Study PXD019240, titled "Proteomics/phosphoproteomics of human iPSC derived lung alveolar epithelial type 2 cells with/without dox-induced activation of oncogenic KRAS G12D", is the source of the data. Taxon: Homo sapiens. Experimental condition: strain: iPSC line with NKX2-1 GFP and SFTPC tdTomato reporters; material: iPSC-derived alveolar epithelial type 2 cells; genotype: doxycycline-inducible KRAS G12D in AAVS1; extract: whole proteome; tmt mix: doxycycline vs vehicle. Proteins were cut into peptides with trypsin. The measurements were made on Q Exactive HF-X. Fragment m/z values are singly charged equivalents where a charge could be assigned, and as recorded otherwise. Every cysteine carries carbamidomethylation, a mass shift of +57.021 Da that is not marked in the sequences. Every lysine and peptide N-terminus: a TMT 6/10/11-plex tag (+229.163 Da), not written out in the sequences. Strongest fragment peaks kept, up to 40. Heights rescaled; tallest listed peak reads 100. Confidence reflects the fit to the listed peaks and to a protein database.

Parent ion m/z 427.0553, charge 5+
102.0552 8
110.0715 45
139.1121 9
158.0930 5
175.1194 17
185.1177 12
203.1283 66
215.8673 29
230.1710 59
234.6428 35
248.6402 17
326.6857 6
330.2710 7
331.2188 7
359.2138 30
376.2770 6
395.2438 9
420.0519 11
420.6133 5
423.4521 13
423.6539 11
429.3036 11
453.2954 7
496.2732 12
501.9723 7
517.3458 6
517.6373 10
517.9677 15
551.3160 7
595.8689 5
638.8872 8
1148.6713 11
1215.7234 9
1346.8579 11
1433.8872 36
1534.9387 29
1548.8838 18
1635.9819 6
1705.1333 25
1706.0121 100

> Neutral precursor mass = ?
Computed: 2130.240 Da. Method: (m/z − 1.00728) × 5.

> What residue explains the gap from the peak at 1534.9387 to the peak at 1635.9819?
With a residue mass of 101.0477, threonine (T) matches the gap of 101.0432.

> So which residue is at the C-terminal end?
Arginine [R].

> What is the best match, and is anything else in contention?
EHTTSSSVSKKPR [99%]

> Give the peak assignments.
175.12 = y1+, 420.61 = y7+++, 1346.86 = y8+, 1433.89 = y9+, 1534.94 = y10+, 1635.98 = y11+, 359.21 = b1+, 496.27 = b2+, 248.64 = b2++, 158.09 = y1-NH3+, 331.22 = a1+, 423.45 = parent-H2O^5, 423.65 = parent-NH3^5, 102.06 = imm(E), 110.07 = imm(H), 230.17 = tag ion

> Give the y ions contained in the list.
y1, y7, y8, y9, y10 and y11.

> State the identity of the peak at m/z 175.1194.
m/z 175.1194 corresponds to y1+, i.e. the last residue (R), charge 1+.

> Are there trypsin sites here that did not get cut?
Cleavage was missed after K10, for a total of 1.

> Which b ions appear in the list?
b1 and b2.